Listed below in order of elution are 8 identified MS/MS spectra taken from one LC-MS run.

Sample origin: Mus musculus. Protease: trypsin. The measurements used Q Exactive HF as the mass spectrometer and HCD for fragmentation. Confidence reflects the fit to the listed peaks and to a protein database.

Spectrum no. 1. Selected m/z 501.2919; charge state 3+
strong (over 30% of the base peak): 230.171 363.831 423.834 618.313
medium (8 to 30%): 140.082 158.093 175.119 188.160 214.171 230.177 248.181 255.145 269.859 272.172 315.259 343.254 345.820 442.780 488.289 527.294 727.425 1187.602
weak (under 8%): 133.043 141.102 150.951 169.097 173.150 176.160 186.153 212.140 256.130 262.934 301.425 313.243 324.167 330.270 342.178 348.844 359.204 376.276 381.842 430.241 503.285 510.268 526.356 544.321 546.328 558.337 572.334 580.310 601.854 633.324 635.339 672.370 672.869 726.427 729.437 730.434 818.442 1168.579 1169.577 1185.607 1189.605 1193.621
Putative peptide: [+229.1629]-LC[+57.0215]DK[+229.1629]PASPR, probability 99%
Modified residues: a TMT 6/10/11-plex tag on the N-terminus, carbamidomethylation on C2 and a TMT 6/10/11-plex tag on K4; Matched intensity: 46%; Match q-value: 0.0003; Taxon: Mus musculus; Residues the ladder does not order: none
Assigned peaks: 230.171 is tag ion, 618.313 is b3, 255.145 is y2-NH3, 175.119 is y1, 527.294 is y5, 442.780 is y6^2, 272.172 is y2, 488.289 is b4^2, 158.093 is y1-NH3, 343.254 is b1, 315.259 is a1, 342.178 is y3-NH3, 503.285 is b2, 256.130 is int(PAS), 572.334 is b6^2, 359.204 is y3, 133.043 is immonium C(cam), 580.310 is y8^2, 430.241 is y4, 633.324 is int(C[+57.0215]DK[+229.1629]), 510.268 is y5-NH3, 526.356 is int(K[+229.1629]PA)

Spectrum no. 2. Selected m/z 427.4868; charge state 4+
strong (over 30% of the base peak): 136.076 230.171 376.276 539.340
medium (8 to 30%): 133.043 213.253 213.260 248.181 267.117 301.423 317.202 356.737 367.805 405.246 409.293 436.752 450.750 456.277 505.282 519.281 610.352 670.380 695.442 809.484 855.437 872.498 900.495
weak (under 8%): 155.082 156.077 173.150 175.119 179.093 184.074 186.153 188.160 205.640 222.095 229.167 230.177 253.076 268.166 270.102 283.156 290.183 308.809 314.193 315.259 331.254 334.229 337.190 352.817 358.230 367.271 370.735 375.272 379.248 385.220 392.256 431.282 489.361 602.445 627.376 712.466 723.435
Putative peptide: [+229.1629]-SRPGLC[+57.0215]HMYK[+229.1629], probability 99%
Modified residues: a TMT 6/10/11-plex tag on the N-terminus, carbamidomethylation on C6 and a TMT 6/10/11-plex tag on K10; Matched intensity: 53%; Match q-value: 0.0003; Taxon: Mus musculus; Residues the ladder does not order: R2-G4
Assigned peaks: 539.340 is y2, 376.276 is y1, 230.171 is tag ion, 136.076 is immonium Y, 670.380 is y3, 450.750 is b6^2, 456.277 is b2-NH3, 133.043 is immonium C(cam), 610.352 is b4-NH3, 872.498 is a6, 900.495 is b6, 519.281 is b7^2, 317.202 is b1, 723.435 is b5-NH3, 370.735 is b5^2, 627.376 is b4, 314.193 is b4^2, 155.082 is int(PG), 268.166 is int(PGL)

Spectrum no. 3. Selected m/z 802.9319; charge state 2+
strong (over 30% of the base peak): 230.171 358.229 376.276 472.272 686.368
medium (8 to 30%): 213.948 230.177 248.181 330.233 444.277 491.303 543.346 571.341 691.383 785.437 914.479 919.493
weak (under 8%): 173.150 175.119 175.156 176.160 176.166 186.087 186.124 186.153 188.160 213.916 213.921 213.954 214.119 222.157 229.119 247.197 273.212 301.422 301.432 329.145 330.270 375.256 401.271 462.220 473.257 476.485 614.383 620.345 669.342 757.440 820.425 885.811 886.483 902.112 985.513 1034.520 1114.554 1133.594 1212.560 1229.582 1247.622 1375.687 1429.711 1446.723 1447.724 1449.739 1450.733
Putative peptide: [+229.1629]-QNVDVEAEDK[+229.1629], probability 99%
Modified residues: a TMT 6/10/11-plex tag on the N-terminus and a TMT 6/10/11-plex tag on K10; Matched intensity: 79%; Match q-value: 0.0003; Taxon: Mus musculus; Residues the ladder does not order: none
Assigned peaks: 230.171 is tag ion, 376.276 is y1, 686.368 is b4, 358.229 is b1, 472.272 is b2, 330.233 is a1, 691.383 is y4, 919.493 is y6, 543.346 is a3, 914.479 is b6, 571.341 is b3, 491.303 is y2, 785.437 is b5, 444.277 is a2, 620.345 is y3, 1034.520 is y7, 669.342 is b4-NH3, 820.425 is y5, 1229.582 is b9, 985.513 is b7, 1247.622 is y9, 757.440 is a5, 214.119 is int(NV), 1133.594 is y8, 1114.554 is b8, 886.483 is a6, 329.145 is int(NVD), 186.124 is int(NV-CO), 229.119 is int(VE), 1212.560 is b9-NH3

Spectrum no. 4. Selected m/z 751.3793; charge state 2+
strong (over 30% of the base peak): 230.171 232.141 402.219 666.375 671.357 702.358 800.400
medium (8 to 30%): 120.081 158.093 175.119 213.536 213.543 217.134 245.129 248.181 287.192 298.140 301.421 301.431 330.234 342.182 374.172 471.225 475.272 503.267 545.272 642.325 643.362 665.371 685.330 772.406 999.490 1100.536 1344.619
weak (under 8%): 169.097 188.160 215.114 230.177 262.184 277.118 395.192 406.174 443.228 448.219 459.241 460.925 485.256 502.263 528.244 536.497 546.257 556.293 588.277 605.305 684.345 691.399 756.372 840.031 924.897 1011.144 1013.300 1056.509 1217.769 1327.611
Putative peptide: [+229.1629]-GDTPAEPPFEGR, probability 99%
Modified residues: a TMT 6/10/11-plex tag on the N-terminus; Matched intensity: 70%; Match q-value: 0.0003; Taxon: Mus musculus; Residues the ladder does not order: P4-A5, P8-E10
Assigned peaks: 702.358 is y6, 402.219 is b2, 800.400 is b6, 232.141 is y2, 230.171 is tag ion, 671.357 is b5, 503.267 is b3, 175.119 is y1, 772.406 is a6, 685.330 is y6-NH3, 1100.536 is y10, 475.272 is a3, 342.182 is int(PPF), 999.490 is y9, 643.362 is a5, 471.225 is int(EPPF), 287.192 is b1, 120.081 is immonium F, 217.134 is int(PF-CO), 298.140 is int(PAE), 158.093 is y1-NH3, 245.129 is int(PF), 374.172 is int(PFE), 605.305 is y5, 588.277 is y5-NH3, 169.097 is int(PA), 215.114 is y2-NH3, 485.256 is b3-H2O, 277.118 is int(FE), 395.192 is int(PAEP), 684.345 is y6-H2O, 528.244 is int(PPFEG)

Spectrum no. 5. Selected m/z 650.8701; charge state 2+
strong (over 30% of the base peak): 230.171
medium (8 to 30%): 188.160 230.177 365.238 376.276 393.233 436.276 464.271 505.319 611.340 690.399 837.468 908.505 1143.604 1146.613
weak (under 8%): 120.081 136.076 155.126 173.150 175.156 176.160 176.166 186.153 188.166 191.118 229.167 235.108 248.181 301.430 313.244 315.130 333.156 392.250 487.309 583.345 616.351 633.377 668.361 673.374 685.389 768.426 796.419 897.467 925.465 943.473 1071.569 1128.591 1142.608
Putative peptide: [+229.1629]-YAFGQEK[+229.1629], probability 99%
Modified residues: a TMT 6/10/11-plex tag on the N-terminus and a TMT 6/10/11-plex tag on K7; Matched intensity: 76%; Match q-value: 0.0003; Taxon: Mus musculus; Residues the ladder does not order: none
Assigned peaks: 230.171 is tag ion, 393.233 is b1, 464.271 is b2, 365.238 is a1, 376.276 is y1, 690.399 is y4, 908.505 is y6, 436.276 is a2, 611.340 is b3, 505.319 is y2, 837.468 is y5, 796.419 is b5, 668.361 is b4, 583.345 is a3, 768.426 is a5, 925.465 is b6, 633.377 is y3, 120.081 is immonium F, 333.156 is int(FGQ), 616.351 is y3-NH3, 897.467 is a6, 487.309 is y2-H2O, 136.076 is immonium Y, 315.130 is int(GQE), 673.374 is y4-NH3

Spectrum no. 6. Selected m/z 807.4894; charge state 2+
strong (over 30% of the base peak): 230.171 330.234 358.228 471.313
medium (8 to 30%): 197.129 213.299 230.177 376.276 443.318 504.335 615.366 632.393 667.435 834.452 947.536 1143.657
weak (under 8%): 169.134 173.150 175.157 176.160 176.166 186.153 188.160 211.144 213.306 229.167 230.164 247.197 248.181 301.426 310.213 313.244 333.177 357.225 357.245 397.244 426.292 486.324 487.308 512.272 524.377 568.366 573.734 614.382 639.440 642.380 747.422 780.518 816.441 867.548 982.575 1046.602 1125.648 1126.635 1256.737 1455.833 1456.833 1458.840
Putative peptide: [+229.1629]-QLPVLSDQQK[+229.1629], probability 99%
Modified residues: a TMT 6/10/11-plex tag on the N-terminus and a TMT 6/10/11-plex tag on K10; Matched intensity: 82%; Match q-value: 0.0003; Taxon: Mus musculus; Residues the ladder does not order: none
Assigned peaks: 358.228 is b1, 230.171 is tag ion, 471.313 is b2, 330.234 is a1, 376.276 is y1, 632.393 is y3, 1143.657 is y8, 443.318 is a2, 834.452 is y5, 615.366 is y3-NH3, 667.435 is b4, 504.335 is y2, 197.129 is int(PV), 947.536 is y6, 169.134 is int(PV-CO), 747.422 is y4, 310.213 is int(LPV), 780.518 is b5, 639.440 is a4, 568.366 is b3, 1256.737 is y9, 982.575 is b7, 512.272 is int(PVLSD), 487.308 is y2-NH3, 1046.602 is y7, 614.382 is y3-H2O, 397.244 is int(PVLS), 486.324 is y2-H2O, 816.441 is y5-H2O, 1125.648 is y8-H2O, 211.144 is int(LP), 1126.635 is y8-NH3, 867.548 is b6

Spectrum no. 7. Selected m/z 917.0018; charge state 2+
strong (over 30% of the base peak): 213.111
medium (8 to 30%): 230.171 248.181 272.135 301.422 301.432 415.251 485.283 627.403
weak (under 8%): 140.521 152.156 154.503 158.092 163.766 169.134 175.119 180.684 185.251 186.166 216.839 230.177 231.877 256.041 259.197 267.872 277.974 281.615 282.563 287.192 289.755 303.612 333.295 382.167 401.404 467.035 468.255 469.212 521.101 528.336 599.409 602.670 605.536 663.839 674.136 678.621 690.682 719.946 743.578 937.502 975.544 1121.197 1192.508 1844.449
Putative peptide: [+229.1629]-GQLVYGQLMEPVNR, probability 99%
Modified residues: a TMT 6/10/11-plex tag on the N-terminus; Matched intensity: 33%; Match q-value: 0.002; Taxon: Mus musculus; Residues the ladder does not order: Y5-Q7, L8-E10, P11-N13
Assigned peaks: 415.251 is b2, 485.283 is y4, 230.171 is tag ion, 627.403 is b4, 272.135 is y2-NH3, 175.119 is y1, 528.336 is b3, 287.192 is b1, 468.255 is y4-NH3, 599.409 is a4, 975.544 is b7, 259.197 is a1, 158.092 is y1-NH3

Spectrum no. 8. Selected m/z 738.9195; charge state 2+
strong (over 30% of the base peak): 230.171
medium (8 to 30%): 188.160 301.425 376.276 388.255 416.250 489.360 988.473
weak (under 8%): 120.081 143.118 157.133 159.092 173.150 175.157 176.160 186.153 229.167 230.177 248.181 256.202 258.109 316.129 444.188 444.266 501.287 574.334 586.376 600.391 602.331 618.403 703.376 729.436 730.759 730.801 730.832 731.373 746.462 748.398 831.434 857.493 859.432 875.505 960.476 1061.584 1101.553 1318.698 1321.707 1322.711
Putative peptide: [+229.1629]-WWEQEIK[+229.1629], probability 99%
Modified residues: a TMT 6/10/11-plex tag on the N-terminus and a TMT 6/10/11-plex tag on K7; Matched intensity: 74%; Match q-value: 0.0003; Taxon: Mus musculus; Residues the ladder does not order: none
Assigned peaks: 230.171 is tag ion, 376.276 is y1, 416.250 is b1, 489.360 is y2, 388.255 is a1, 988.473 is b5, 731.373 is b3, 618.403 is y3, 859.432 is b4, 159.092 is immonium W, 602.331 is b2, 875.505 is y5, 1061.584 is y6, 746.462 is y4, 258.109 is int(EQ), 600.391 is y3-H2O, 960.476 is a5, 1101.553 is b6, 444.188 is int(WEQ), 831.434 is a4, 574.334 is a2, 703.376 is a3, 316.129 is int(WE), 729.436 is y4-NH3, 857.493 is y5-H2O